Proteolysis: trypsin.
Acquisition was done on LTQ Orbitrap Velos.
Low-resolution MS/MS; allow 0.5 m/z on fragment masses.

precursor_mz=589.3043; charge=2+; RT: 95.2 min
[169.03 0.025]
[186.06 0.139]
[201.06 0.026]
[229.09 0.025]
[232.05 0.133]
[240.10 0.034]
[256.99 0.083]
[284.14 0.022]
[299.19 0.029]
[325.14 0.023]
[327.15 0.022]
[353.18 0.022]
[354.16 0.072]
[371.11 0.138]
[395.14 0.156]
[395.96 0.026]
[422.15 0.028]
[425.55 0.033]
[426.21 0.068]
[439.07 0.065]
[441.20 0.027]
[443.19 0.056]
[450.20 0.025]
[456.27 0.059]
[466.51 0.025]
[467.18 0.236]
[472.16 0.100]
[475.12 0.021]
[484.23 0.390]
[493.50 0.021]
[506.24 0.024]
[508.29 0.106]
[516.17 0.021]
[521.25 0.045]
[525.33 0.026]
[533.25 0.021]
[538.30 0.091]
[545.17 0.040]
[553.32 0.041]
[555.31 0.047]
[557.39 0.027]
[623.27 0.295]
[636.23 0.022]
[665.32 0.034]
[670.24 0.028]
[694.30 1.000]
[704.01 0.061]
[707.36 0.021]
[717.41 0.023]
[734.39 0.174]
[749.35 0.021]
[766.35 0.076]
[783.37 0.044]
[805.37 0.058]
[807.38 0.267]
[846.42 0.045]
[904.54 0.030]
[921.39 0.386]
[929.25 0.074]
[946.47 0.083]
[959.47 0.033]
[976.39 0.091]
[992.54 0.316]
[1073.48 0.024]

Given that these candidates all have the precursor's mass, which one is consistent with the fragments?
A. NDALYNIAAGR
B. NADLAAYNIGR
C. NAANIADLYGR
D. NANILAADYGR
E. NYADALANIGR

C, NAANIADLYGR. Match counts for b and y ions: 4 for A, 5 for B, 16 for C, 7 for D and 2 for E.

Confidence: 0.99
Assignments:
y2 232.05
y3 395.14
y4 508.29
y5 623.27
y6 694.30
y7 807.38
y8 921.39
y9 992.54
b2 186.06
b3 256.99
b4 371.11
b5 484.23
b6 555.31
b7 670.24
b8 783.37
b9 946.47
b2-NH3 169.03
b3-NH3 240.10
b4-H2O 353.18
b4-NH3 354.16
b5-NH3 467.18
b6-NH3 538.30
b8-NH3 766.35
a3 229.09
y3 iso1 395.96